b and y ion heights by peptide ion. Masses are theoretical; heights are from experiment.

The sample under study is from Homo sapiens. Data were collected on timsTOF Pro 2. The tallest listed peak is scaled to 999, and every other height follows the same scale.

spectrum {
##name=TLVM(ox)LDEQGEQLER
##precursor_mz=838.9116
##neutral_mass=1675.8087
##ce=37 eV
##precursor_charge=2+
m/e,Abund,assignment
304.162,508,y2
314.207,711,b3
417.246,576,y3
461.243,999,b4
545.304,517,y4
574.327,855,b5
674.347,305,y5
689.354,821,b6
731.368,483,y6
818.396,237,b7
859.427,245,y7
946.455,279,b8
988.469,610,y8
1003.477,533,b9
1103.496,406,y9
1132.519,339,b10
1216.580,940,y10
1260.578,500,b11
1363.616,313,y11
1373.662,364,b12
1462.684,339,y12
1502.704,169,b13
}

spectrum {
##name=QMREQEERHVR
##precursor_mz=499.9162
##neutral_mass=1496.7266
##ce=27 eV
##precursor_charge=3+
m/e,Abund,assignment
348.699,999,y5++
413.220,213,y6++
416.207,205,b3
477.249,333,y7++
541.771,312,y8++
544.251,243,b8++
545.250,589,b4
612.781,218,b9++
662.315,431,b10++
673.309,115,b5
696.390,239,y5
802.351,380,b6
825.433,230,y6
931.394,158,b7
953.491,192,y7
}

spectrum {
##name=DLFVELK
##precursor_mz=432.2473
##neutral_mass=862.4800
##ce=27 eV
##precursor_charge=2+
m/e,Abund,assignment
229.118,131,b2
260.197,113,y2
376.187,422,b3
389.239,329,y3
488.308,553,y4
635.376,999,y5
748.460,88,y6
}

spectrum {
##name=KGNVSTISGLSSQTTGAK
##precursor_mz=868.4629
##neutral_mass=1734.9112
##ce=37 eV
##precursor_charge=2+
m/e,Abund,assignment
399.235,999,b4
477.267,712,y5
957.536,505,b10
1036.527,241,y11
1250.659,609,y13
1360.707,115,b14
}

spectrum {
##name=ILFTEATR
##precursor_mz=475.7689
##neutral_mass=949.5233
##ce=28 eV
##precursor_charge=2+
m/e,Abund,assignment
227.175,33,b2
276.167,20,y2
347.204,50,y3
374.244,30,b3
475.292,25,b4
476.246,135,y4
577.294,375,y5
724.362,999,y6
837.446,204,y7
}

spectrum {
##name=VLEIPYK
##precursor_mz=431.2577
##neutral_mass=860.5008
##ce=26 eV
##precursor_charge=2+
m/e,Abund,assignment
213.160,84,b2
310.176,168,y2
342.202,91,b3
407.229,999,y3
520.313,156,y4
649.356,864,y5
715.403,272,b6
762.440,417,y6
}

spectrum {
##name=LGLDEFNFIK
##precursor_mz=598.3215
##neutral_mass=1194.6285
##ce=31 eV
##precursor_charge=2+
m/e,Abund,assignment
260.197,131,y2
284.197,182,b3
399.224,143,b4
407.265,212,y3
521.308,140,y4
528.266,137,b5
668.377,221,y5
675.335,131,b6
789.378,54,b7
797.419,283,y6
912.446,999,y7
936.446,78,b8
1025.530,170,y8
1049.530,30,b9
1082.552,283,y9
}

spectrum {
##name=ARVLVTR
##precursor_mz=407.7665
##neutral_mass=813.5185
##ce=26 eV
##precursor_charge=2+
m/e,Abund,assignment
276.167,218,y2
327.214,324,b3
375.235,266,y3
440.298,436,b4
488.319,999,y4
539.366,760,b5
587.388,361,y5
640.414,935,b6
}

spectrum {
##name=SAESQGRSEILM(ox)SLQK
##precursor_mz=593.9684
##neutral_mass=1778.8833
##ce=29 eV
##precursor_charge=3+
m/e,Abund,assignment
275.171,308,y2
388.255,999,y3
424.749,850,y7++
523.249,467,b10++
696.825,644,b13++
703.377,215,y12++
735.407,663,y6
753.367,765,b14++
803.364,607,b8
811.414,486,y14++
848.491,355,y7
977.534,93,y8
1045.491,812,b10
1392.642,271,b13
}

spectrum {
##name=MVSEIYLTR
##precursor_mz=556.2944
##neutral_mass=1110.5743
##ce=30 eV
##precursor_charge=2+
m/e,Abund,assignment
231.116,61,b2
276.167,110,y2
389.251,78,y3
447.191,102,b4
552.314,286,y4
560.275,185,b5
665.398,457,y5
723.338,99,b6
794.441,200,y6
881.473,999,y7
980.541,206,y8
}

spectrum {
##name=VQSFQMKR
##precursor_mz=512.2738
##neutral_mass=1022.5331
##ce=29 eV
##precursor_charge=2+
m/e,Abund,assignment
228.134,78,b2
303.214,182,y2
315.166,98,b3
434.254,150,y3
462.235,54,b4
562.313,156,y4
590.293,159,b5
709.381,434,y5
721.334,119,b6
796.413,999,y6
849.429,130,b7
924.472,139,y7
}

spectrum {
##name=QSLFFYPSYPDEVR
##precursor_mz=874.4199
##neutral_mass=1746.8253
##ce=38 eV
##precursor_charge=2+
m/e,Abund,assignment
216.098,103,b2
274.187,133,y2
329.182,359,b3
403.230,156,y3
476.250,458,b4
518.257,105,y4
615.310,388,y5
623.319,363,b5
778.373,90,y6
786.382,386,b6
865.405,123,y7
883.435,82,b7
962.458,999,y8
970.467,45,b8
1125.521,347,y9
1133.530,25,b9
1272.589,174,y10
1419.658,82,y11
1532.742,51,y12
}

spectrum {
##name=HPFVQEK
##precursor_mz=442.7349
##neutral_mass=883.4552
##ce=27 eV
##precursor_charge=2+
m/e,Abund,assignment
235.119,194,b2
276.155,161,y2
382.187,125,b3
404.214,301,y3
481.256,128,b4
503.282,237,y4
609.314,182,b5
650.351,253,y5
738.357,305,b6
747.404,999,y6
}